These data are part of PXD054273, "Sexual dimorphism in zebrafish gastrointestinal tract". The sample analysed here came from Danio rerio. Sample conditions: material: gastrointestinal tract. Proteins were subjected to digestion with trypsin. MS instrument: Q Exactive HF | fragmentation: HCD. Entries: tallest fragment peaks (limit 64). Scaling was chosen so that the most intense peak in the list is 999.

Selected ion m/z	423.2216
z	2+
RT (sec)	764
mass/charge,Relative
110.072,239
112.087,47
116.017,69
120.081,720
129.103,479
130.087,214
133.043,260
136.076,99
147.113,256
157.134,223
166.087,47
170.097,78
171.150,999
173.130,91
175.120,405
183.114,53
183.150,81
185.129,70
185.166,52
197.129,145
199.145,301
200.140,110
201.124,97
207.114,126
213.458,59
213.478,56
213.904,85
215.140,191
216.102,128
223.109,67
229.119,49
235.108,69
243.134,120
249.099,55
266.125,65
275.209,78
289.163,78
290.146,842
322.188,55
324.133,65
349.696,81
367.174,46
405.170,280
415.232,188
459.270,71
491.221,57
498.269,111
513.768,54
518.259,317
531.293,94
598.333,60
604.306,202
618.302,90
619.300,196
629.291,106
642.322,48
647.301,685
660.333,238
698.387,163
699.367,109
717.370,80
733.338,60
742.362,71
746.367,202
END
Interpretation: VVIEDDR
Match confidence: very likely, 90%
Mods: none; Formula: C35H60N10O14; Share of listed intensity explained: 35%; Backbone bonds with an ion: 5 of 6; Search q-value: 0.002; Observed mass: 844.429 Da; Residues whose order the peaks leave open: I3-E4
Peak identities: y1 (175.120), y2 (290.146), y3 (405.170), y5 (647.301), y6 (746.367), b2 (199.145), y5-18 (629.291), a2 (171.150), imm R-17 (112.087)